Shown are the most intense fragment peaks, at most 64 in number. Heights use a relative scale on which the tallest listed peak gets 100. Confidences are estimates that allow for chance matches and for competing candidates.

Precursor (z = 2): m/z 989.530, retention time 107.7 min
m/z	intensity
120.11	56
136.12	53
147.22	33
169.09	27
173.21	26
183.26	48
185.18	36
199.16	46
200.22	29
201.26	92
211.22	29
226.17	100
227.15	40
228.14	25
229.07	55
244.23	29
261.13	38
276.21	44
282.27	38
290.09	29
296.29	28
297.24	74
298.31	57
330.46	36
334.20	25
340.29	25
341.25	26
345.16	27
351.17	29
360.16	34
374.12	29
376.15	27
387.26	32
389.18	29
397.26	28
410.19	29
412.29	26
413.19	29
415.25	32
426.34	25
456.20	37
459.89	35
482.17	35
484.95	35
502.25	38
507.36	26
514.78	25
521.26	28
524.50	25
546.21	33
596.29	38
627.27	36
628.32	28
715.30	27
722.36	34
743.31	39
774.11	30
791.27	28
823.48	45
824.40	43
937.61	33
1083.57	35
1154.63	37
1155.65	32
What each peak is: [(147.22, "y1 +K"), (276.21, "y2 +E"), (389.18, "y3 +I"), (502.25, "y4 +L"), (722.36, "y6 +GY"), (823.48, "y7 +T"), (1083.57, "y9 +FL"), (1154.63, "y10 +A"), (229.07, "b2 +EV"), (415.25, "b4 +AD"), (211.22, "b2-H2O"), (397.26, "b4-H2O"), (201.26, "a2"), (120.11, "imm F"), (136.12, "imm Y")]
Putative peptide: EVADPQALAFLTGYLIEK - 99%
PTMs: none
Theoretical neutral mass: 1977.0459 Da
Cleavages seen: 10 of 17
Measured neutral mass: 1977.045 Da
Order not shown by the fragments: E1-V2, A3-D4, P5-L8, F10-L11, G13-Y14

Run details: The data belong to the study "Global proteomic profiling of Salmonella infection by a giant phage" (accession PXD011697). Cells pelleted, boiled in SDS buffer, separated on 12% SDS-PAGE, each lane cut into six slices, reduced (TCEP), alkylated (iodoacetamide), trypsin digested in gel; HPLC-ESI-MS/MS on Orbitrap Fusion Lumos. Recorded for this sample: organism: Salmonella enterica serovar Typhimurium; material: cells; medium: M9CA medium with glucose. Digestion protease: trypsin. Acquisition instrument: Orbitrap Fusion Lumos. Fragments were measured at unit resolution, so match them within 0.5 m/z.